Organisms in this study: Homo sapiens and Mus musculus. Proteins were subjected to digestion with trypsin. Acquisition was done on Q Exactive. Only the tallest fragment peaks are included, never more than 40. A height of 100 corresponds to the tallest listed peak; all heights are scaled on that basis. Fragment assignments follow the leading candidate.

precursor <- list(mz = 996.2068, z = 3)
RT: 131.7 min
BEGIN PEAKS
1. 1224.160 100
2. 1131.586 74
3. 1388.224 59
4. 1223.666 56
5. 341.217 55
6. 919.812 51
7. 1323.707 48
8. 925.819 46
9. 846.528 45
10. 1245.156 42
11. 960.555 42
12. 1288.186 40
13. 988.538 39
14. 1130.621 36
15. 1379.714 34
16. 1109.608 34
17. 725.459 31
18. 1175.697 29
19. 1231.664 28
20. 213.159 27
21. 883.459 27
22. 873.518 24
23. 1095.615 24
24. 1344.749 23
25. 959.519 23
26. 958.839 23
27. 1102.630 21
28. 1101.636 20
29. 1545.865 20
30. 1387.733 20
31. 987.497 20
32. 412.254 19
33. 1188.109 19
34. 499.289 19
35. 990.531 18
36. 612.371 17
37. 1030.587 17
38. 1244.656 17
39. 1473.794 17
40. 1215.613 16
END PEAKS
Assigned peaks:
846.528,y7
960.555,y8 +N
1175.697,y10 +SK
1545.865,y14
1030.587,y19^2+
1130.621,y21^2+ +AE
1223.666,y23^2+ +GE
1288.186,y24^2+ +E
1323.707,y25^2+ +A
1387.733,y26^2+ +Q
213.159,b2 +IV
341.217,b3 +Q
412.254,b4 +A
990.531,precursor-17^3+
1224.160,y23^2+ M+1
1388.224,y26^2+ M+1
Leading candidate: IVQAEGEAEAAKMLGEALSKNPGYIKLR
Match confidence: 90%
Close rivals: none
Modifications: none
Theoretical neutral mass: 2985.5957 Da
Intensity explained: 48%
Bond coverage: 10 of 27
Measured neutral mass: 2985.599 Da